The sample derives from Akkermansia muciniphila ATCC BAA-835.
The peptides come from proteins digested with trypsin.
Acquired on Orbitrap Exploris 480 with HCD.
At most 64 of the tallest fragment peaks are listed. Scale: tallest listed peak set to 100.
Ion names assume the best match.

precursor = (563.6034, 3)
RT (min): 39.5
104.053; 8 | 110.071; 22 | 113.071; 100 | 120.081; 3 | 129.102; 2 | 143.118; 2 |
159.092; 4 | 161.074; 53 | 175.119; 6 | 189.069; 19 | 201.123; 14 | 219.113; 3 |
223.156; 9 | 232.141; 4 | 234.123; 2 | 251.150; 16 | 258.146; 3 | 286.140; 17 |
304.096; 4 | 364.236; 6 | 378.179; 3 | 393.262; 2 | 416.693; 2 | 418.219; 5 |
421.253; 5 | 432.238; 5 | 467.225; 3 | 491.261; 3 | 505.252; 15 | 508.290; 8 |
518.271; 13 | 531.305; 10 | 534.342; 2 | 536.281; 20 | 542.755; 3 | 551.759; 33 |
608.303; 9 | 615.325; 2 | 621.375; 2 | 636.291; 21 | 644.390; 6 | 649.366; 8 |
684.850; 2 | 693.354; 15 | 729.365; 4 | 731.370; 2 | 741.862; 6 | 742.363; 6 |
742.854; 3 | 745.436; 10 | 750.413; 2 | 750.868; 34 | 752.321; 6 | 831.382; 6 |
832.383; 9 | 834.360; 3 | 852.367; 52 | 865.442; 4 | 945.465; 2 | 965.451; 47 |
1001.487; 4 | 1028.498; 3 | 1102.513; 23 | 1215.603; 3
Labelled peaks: 175.119 y1 +R, 232.141 y2 +G, 418.219 y3 +W, 505.252 y4 +S, 636.291 y5 +M, 852.367 y7 +TD, 965.451 y8 +I, 1102.513 y9 +H, 551.759 y9^2, 1215.603 y10 +L, 608.303 y10^2, 693.354 y12^2 +GL, 750.868 y13^2 +D, 189.069 b2 +GM, 304.096 b3 +D, 834.360 y7-18, 542.755 y9-18^2, 741.862 y13-18^2, 161.074 a2, 223.156 internal LH-28, 251.150 internal LH, 286.140 internal DGL, 364.236 internal LLH, 421.253 internal GLLH, 467.225 internal HITD, 104.053 immonium M, 110.071 immonium H, 159.092 immonium W, 742.363 y13-18^2 M+1
What it could be:
  GMDGLLHITDMSWGR (99%)
Formula: C72H113N21O22S2
Calculated mass: 1687.7810 Da
Mass error: +4.3 ppm
Share of listed intensity explained: 62%
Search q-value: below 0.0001
Measured neutral mass: 1687.788 Da
Residues the ladder does not order: G1-M2, G4-L5, T9-D10